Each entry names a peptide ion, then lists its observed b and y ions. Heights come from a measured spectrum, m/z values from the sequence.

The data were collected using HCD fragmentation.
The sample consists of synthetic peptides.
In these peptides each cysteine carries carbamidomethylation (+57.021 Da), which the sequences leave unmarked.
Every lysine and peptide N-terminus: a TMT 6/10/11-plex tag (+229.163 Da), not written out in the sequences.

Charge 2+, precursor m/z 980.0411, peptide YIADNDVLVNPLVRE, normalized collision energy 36
304.162[9.0%] <y2>, 393.234[100.0%] <b1>, 403.230[5.0%] <y3>, 506.318[42.0%] <b2>,
516.314[1.0%] <y4>, 577.355[17.0%] <b3>, 613.367[23.0%] <y5>, 692.382[39.0%] <b4>,
727.410[12.0%] <y6>, 806.425[5.0%] <b5>, 826.478[7.0%] <y7>, 906.514[5.0%] <b14(2+)>,
921.452[33.0%] <b6>, 939.562[8.0%] <y8>, 1020.520[17.0%] <b7>, 1038.631[29.0%] <y9>,
1133.604[13.0%] <b8>, 1153.658[3.0%] <y10>, 1232.672[7.0%] <b9>, 1267.700[18.0%] <y11>,
1346.715[4.0%] <b10>, 1382.727[5.0%] <y12>, 1453.765[6.0%] <y13>, 1566.849[3.0%] <y14>

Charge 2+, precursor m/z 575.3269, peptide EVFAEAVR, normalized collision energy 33
175.119[100.0%] <y1>, 274.187[5.0%] <y2>, 345.224[62.0%] <y3>, 359.213[44.0%] <b1>,
458.281[24.0%] <b2>, 474.267[4.0%] <y4>, 545.304[9.0%] <y5>, 605.350[25.0%] <b3>,
676.387[29.0%] <b4>, 692.373[18.0%] <y6>, 791.441[26.0%] <y7>, 805.429[61.0%] <b5>,
876.466[53.0%] <b6>, 975.535[19.0%] <b7>

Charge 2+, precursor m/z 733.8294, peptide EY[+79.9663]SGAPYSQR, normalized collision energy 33
175.119[71.0%] <y1>, 303.178[19.0%] <y2>, 359.213[31.0%] <b1>, 390.210[33.0%] <y3>,
553.273[4.0%] <y4>, 602.242[11.0%] <b2>, 650.326[70.0%] <y5>, 689.274[9.0%] <b3>,
721.363[14.0%] <y6>, 746.296[21.0%] <b4>, 778.384[11.0%] <y7>, 817.333[100.0%] <b5>,
865.416[9.0%] <y8>, 914.386[2.0%] <b6>, 1077.449[21.0%] <b7>, 1108.446[11.0%] <y9>,
1164.481[3.0%] <b8>, 1292.540[11.0%] <b9>

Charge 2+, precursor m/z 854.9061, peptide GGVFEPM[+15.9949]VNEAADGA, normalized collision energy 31
147.076[4.0%] <y2>, 262.103[4.0%] <y3>, 333.140[2.0%] <y4>, 344.213[2.0%] <b2>,
404.178[3.0%] <y5>, 443.282[13.0%] <b3>, 590.350[18.0%] <b4>, 719.393[100.0%] <b5>,
816.445[3.0%] <b6>, 963.481[24.0%] <b7>, 990.420[3.0%] <y10>, 1062.549[18.0%] <b8>,
1176.592[3.0%] <b9>, 1305.635[3.0%] <b10>, 1376.672[3.0%] <b11>

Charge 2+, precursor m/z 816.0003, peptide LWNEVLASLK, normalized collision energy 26
343.254[100.0%] <b1>, 376.276[80.0%] <y1>, 489.360[27.0%] <y2>, 529.334[47.0%] <b2>,
576.392[70.0%] <y3>, 643.377[18.0%] <b3>, 647.429[63.0%] <y4>, 760.513[81.0%] <y5>,
772.419[61.0%] <b4>, 859.581[47.0%] <y6>, 871.488[69.0%] <b5>, 984.572[47.0%] <b6>,
988.624[21.0%] <y7>, 1055.609[53.0%] <b7>, 1102.667[44.0%] <y8>, 1142.641[30.0%] <b8>,
1255.725[14.0%] <b9>, 1288.746[77.0%] <y9>

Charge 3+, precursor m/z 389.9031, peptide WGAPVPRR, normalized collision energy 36
175.119[51.0%] <y1>, 214.640[9.0%] <y3(2+)>, 312.701[9.0%] <y5(2+)>, 331.220[1.0%] <y2>,
348.219[2.0%] <y6(2+)>, 376.730[6.0%] <y7(2+)>, 416.250[8.0%] <b1>, 428.273[26.0%] <y3>,
473.271[53.0%] <b2>, 527.341[3.0%] <y4>, 544.308[100.0%] <b3>, 624.394[9.0%] <y5>,
641.361[2.0%] <b4>, 695.431[1.0%] <y6>, 740.429[3.0%] <b5>, 752.453[9.0%] <y7>

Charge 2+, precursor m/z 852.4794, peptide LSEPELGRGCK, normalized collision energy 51
343.254[100.0%] <b1>, 376.276[29.0%] <y1>, 430.286[70.0%] <b2>, 559.329[49.0%] <b3>,
593.328[34.0%] <y3>, 656.382[10.0%] <b4>, 749.429[2.0%] <y4>, 785.424[25.0%] <b5>,
806.450[3.0%] <y5>, 898.508[5.0%] <b6>, 919.534[10.0%] <y6>, 955.530[3.0%] <b7>,
1145.630[11.0%] <y8>

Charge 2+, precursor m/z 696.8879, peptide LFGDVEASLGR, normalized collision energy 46
175.119[49.0%] <y1>, 232.140[14.0%] <y2>, 343.254[43.0%] <b1>, 345.224[10.0%] <y3>,
432.257[11.0%] <y4>, 490.323[13.0%] <b2>, 503.294[41.0%] <y5>, 547.344[8.0%] <b3>,
632.336[7.0%] <y6>, 662.371[100.0%] <b4>, 731.405[50.0%] <y7>, 761.440[29.0%] <b5>,
846.432[4.0%] <y8>, 890.482[28.0%] <b6>, 903.453[8.0%] <y9>, 961.519[9.0%] <b7>,
1048.551[3.0%] <b8>, 1050.521[11.0%] <y10>

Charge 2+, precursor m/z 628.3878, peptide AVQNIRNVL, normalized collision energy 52
231.170[9.0%] <y2>, 301.207[100.0%] <b1>, 400.276[95.0%] <b2>, 456.285[4.0%] <b6(2+)>,
501.314[9.0%] <y4>, 528.334[89.0%] <b3>, 642.377[66.0%] <b4>, 728.441[5.0%] <y6>,
755.461[8.0%] <b5>, 856.500[3.0%] <y7>

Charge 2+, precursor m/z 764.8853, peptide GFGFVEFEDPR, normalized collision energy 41
175.119[36.0%] <y1>, 272.172[100.0%] <y2>, 287.192[7.0%] <b1>, 434.260[5.0%] <b2>,
491.282[10.0%] <b3>, 638.350[17.0%] <b4>, 737.418[6.0%] <b5>, 866.461[8.0%] <b6>,
1013.529[2.0%] <b7>, 1142.572[1.0%] <b8>, 1257.599[2.0%] <b9>

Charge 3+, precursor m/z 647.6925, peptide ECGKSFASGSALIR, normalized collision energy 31
175.119[75.0%] <y1>, 584.315[25.0%] <b6(2+)>, 619.834[25.0%] <b7(2+)>, 735.377[25.0%] <b10(2+)>,
770.895[100.0%] <b11(2+)>, 791.932[50.0%] <y13(2+)>, 827.437[100.0%] <b12(2+)>, 883.979[50.0%] <b13(2+)>

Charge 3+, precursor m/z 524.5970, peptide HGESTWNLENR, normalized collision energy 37
175.119[67.0%] <y1>, 184.118[14.0%] <b1(2+)>, 212.629[10.0%] <b2(2+)>, 277.150[32.0%] <b3(2+)>,
289.162[34.0%] <y2>, 320.666[14.0%] <b4(2+)>, 367.229[25.0%] <b1>, 371.190[6.0%] <b5(2+)>,
418.204[34.0%] <y3>, 424.251[18.0%] <b2>, 531.289[67.0%] <y4>, 553.293[52.0%] <b3>,
640.325[29.0%] <b4>, 645.331[100.0%] <y5>, 699.336[14.0%] <b10(2+)>, 741.373[42.0%] <b5>,
831.411[36.0%] <y6>, 932.458[4.0%] <y7>, 1041.495[6.0%] <b7>